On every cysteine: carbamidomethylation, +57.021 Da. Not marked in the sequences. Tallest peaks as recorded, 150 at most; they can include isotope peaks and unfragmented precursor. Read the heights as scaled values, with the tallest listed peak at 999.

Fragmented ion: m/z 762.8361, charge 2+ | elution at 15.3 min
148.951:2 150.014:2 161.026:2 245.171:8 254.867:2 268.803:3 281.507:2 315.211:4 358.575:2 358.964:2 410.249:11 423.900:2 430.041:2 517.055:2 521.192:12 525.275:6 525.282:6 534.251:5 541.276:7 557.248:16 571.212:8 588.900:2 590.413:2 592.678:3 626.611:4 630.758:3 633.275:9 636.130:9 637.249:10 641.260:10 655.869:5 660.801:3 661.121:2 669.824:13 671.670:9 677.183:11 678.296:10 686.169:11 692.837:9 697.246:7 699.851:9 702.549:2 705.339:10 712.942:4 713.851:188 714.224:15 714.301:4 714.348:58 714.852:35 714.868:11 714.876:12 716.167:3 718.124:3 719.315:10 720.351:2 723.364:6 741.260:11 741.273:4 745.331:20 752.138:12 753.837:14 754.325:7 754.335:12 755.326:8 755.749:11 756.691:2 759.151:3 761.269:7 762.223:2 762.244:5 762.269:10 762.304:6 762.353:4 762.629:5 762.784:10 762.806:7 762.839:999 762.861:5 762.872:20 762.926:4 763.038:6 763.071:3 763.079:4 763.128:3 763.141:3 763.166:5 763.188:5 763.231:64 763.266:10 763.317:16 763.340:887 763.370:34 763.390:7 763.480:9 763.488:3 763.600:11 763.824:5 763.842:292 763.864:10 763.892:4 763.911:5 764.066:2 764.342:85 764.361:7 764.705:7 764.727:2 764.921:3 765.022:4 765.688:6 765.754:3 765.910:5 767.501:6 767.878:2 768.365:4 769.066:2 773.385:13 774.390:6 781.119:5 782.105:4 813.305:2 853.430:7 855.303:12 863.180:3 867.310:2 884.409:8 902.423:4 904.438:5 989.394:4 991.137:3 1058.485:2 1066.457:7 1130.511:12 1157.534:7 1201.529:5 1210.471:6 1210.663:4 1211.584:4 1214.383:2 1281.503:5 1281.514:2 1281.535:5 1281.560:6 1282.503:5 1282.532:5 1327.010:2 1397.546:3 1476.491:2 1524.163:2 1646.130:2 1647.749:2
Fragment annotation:
762.84	precursor²⁺
713.85	precursor-H3PO4²⁺
714.35	precursor-H3PO4²⁺+i
714.85	precursor-H3PO4²⁺+2i
557.25	y11-NH3²⁺
753.84	precursor-H2O²⁺
773.39	y8
754.34	precursor-H2O²⁺+i
410.25	b4-H3PO4
641.26	b12²⁺
884.41	y9-H2O
754.33	precursor-NH3²⁺
1210.47	b11
525.28	b5-H3PO4
774.39	y8+i
902.42	y9
1281.51	b12
Peptide call: ARS[Phospho]LDEGASQDAPK, probability 0.90
Mods: phosphorylation on S3; Formula: C58H98N19O27P; Monoisotopic mass: 1523.6617 Da; Precursor error: -2.7 ppm; Intensity explained: 40%; Bond coverage: 4 of 13; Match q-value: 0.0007; Protein: RNA exonuclease 1 homolog (REXO1, Q8N1G1)

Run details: The biological source of the sample is Homo sapiens. The sample: strain: HEK293T; material: cell lysate; extract: TiO2 phosphopeptide enrichment; genotype: GFP only (control). Proteins were subjected to digestion with trypsin.